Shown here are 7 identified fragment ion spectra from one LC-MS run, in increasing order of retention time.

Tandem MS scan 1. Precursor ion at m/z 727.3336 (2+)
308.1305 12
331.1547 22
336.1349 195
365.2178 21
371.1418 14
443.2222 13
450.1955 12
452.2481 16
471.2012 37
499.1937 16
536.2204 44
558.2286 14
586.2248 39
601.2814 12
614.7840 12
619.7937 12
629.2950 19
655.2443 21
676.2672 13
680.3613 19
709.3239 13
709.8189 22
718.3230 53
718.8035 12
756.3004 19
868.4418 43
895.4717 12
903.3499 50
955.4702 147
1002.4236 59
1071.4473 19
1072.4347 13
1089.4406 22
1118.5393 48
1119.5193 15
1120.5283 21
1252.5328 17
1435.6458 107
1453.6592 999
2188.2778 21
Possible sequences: {"[Gln->pyro-Glu]-QSHYSSTEVSFAK": "near certain, 99%"}
Calculated mass: 1452.6521 Da
Share of listed intensity explained: 84%
Fragment matches: 1453.6592 is precursor | 336.1349 is b3 | 955.4702 is y9 | 1002.4236 is b9 | 718.3230 is precursor-H2O^2 | 903.3499 is b8 | 1118.5393 is y10 | 536.2204 is b10-H2O^2 | 868.4418 is y8 | 586.2248 is b5 | 471.2012 is a4 | 1089.4406 is b10 | 365.2178 is y3 | 655.2443 is b6-H2O | 1071.4473 is b10-H2O | 756.3004 is b7-H2O | 680.3613 is y6 | 452.2481 is y4 | 499.1937 is b4 | 558.2286 is a5 | 1072.4347 is b10-NH3 | 619.7937 is y11-NH3^2 | 308.1305 is a3

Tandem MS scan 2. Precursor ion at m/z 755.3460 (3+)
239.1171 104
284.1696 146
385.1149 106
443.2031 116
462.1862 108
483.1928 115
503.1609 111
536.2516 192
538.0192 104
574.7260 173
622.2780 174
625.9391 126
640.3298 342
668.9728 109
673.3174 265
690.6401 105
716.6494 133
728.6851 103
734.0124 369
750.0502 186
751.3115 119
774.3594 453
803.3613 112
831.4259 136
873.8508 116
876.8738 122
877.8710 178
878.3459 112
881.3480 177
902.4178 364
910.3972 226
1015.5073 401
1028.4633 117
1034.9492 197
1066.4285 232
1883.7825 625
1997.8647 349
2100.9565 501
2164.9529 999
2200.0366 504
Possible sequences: {"VPAIMM[Oxidation]NM[Oxidation]DDVLQTHHDHK": "very likely, 95%"}
Calculated mass: 2263.0184 Da
Share of listed intensity explained: 51%
Fragment matches: 2164.9529 is y18 | 1883.7825 is y15 | 2100.9565 is y18-CH4SO | 774.3594 is y6 | 1015.5073 is y8 | 734.0124 is precursor-CH4SO^3 | 902.4178 is y7 | 673.3174 is y5 | 536.2516 is y4 | 284.1696 is y2 | 876.8738 is y14^2 | 443.2031 is y7-NH3^2 | 803.3613 is y13^2

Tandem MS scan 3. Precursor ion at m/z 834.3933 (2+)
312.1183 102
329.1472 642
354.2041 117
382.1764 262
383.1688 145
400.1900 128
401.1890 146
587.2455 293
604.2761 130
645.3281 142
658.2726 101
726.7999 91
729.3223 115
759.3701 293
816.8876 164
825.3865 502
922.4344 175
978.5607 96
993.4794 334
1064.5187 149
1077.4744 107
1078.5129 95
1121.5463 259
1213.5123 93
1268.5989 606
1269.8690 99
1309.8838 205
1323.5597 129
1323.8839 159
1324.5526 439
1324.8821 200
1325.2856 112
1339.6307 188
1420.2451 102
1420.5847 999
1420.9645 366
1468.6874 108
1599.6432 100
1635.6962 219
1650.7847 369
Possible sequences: {"QAEAFGAAYNAIDGNR": "near certain, 99%"}
Calculated mass: 1666.7699 Da
Share of listed intensity explained: 51%
Fragment matches: 329.1472 is b3 | 1268.5989 is y12 | 825.3865 is precursor-H2O^2 | 993.4794 is y9 | 587.2455 is b6-NH3 | 759.3701 is y7 | 382.1764 is b4-H2O | 1121.5463 is y11 | 1339.6307 is y13 | 922.4344 is y8 | 1064.5187 is y10 | 645.3281 is y6 | 604.2761 is b6 | 400.1900 is b4 | 729.3223 is b8-NH3 | 1468.6874 is y14 | 1077.4744 is b11-NH3 | 312.1183 is b3-NH3 | 658.2726 is b7-NH3

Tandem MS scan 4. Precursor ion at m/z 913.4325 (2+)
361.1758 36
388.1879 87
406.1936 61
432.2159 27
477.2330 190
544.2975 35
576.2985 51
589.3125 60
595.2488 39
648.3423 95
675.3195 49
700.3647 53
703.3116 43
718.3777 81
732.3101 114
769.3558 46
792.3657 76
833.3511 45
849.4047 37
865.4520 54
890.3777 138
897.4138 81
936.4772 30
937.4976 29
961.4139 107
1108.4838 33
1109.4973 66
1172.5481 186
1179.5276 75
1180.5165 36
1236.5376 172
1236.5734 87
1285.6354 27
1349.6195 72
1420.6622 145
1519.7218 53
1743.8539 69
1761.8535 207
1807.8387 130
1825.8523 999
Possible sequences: {"ELYALGAFAGTHTM[Oxidation]DGR": "near certain, 99%"}
Calculated mass: 1824.8465 Da
Share of listed intensity explained: 74%
Fragment matches: 1825.8523 is precursor | 477.2330 is b4 | 1172.5481 is y12-CH4SO | 1236.5376 is y12 | 1420.6622 is y14 | 890.3777 is y8 | 732.3101 is y6 | 961.4139 is y9 | 388.1879 is b3-H2O | 718.3777 is b7 | 897.4138 is y9-CH4SO | 792.3657 is y15^2 | 1179.5276 is y11 | 1349.6195 is y13 | 406.1936 is b3 | 865.4520 is b8 | 1519.7218 is y15-CH4SO | 700.3647 is b7-H2O | 675.3195 is y13^2 | 769.3558 is y7-CH4SO | 833.3511 is y7 | 595.2488 is y5 | 1108.4838 is y10 | 936.4772 is b9

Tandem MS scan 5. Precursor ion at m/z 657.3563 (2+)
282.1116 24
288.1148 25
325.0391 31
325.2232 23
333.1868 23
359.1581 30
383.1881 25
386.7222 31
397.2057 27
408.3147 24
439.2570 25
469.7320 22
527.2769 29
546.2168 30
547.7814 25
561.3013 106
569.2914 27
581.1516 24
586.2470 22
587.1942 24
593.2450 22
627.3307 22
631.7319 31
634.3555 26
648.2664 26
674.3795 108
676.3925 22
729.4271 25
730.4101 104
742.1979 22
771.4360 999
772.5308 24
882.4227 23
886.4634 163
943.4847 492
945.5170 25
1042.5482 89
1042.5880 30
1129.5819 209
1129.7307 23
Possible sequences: {"AISVGDPLLDGTR": "near certain, 99%"}
Calculated mass: 1312.6987 Da
Share of listed intensity explained: 73%
Fragment matches: 771.4360 is y7 | 943.4847 is y9 | 1129.5819 is y11 | 886.4634 is y8 | 674.3795 is y6 | 561.3013 is y5 | 1042.5482 is y10 | 359.1581 is internal-SVGD | 439.2570 is internal-DPLL | 333.1868 is y3

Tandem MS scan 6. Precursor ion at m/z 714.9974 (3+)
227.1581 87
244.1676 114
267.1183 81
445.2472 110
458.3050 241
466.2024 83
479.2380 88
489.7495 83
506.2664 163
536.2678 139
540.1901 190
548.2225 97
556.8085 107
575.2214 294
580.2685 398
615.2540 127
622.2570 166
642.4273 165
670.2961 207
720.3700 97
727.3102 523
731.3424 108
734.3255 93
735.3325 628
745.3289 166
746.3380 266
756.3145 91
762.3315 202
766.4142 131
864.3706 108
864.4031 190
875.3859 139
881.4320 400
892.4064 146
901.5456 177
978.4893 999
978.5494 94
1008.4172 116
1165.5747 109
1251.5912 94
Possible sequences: {"QQASC[Carbamidomethyl]LGFSGEPDFIFDPK": "very likely, 90%"}
Calculated mass: 2141.9728 Da
Share of listed intensity explained: 55%
Fragment matches: 978.4893 is y8 | 735.3325 is internal-PDFIFD | 727.3102 is b7-H2O | 881.4320 is y7 | 575.2214 is b5 | 670.2961 is b6-H2O | 864.4031 is y7-NH3 | 745.3289 is b7 | 506.2664 is y4 | 892.4064 is b8 | 875.3859 is b8-NH3 | 766.4142 is y6 | 244.1676 is y2 | 1251.5912 is y11 | 489.7495 is y8^2

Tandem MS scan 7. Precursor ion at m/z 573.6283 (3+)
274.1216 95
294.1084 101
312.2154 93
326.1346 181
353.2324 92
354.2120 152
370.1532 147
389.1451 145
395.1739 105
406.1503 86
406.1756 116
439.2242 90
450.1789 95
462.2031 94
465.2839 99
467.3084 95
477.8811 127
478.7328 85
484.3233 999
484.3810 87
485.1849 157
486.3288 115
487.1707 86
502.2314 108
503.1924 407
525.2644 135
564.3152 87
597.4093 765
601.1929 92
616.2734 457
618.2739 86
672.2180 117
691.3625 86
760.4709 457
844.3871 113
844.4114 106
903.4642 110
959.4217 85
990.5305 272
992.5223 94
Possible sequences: {"QVDC[Carbamidomethyl]LLDDYIIPVR": "near certain, 99%"}
Calculated mass: 1717.8709 Da
Share of listed intensity explained: 62%
Fragment matches: 484.3233 is y4 | 597.4093 is y5 | 616.2734 is b5 | 760.4709 is y6 | 503.1924 is b4 | 990.5305 is y8 | 326.1346 is b3-NH3 | 485.1849 is b4-H2O | 354.2120 is y3-NH3 | 844.3871 is b7 | 502.2314 is internal-DC[Carbamidomethyl]LL | 274.1216 is internal-C[Carbamidomethyl]L | 353.2324 is y3-H2O | 959.4217 is b8

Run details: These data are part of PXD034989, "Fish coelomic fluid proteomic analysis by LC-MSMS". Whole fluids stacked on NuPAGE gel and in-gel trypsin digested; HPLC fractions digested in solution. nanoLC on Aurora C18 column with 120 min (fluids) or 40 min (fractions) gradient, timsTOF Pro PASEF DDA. Digested with trypsin. Note that the instrument was timsTOF Pro.